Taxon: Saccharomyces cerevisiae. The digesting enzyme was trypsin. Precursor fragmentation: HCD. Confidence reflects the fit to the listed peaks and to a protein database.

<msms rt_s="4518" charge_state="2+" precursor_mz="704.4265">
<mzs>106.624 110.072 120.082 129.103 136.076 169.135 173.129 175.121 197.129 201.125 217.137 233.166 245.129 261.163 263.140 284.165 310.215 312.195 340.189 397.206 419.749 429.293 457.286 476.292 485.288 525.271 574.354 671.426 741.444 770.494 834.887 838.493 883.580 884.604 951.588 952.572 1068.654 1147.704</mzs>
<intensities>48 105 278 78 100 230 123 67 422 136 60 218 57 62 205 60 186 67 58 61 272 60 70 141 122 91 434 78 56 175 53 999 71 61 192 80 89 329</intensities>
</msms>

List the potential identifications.
- FLPVLPQKPGGVR (90%)

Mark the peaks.
Imm-F	120.082
internal PV-CO	169.135
y1+	175.121
internal PV	197.129
a2+	233.166
b2+	261.163
internal LPV	310.215
y8++	419.749
a4+	429.293
b4+	457.286
y9++	476.292
y5+	485.288
y11++	574.354
y7+	741.444
y8+	838.493
y9+	951.588
y11+	1147.704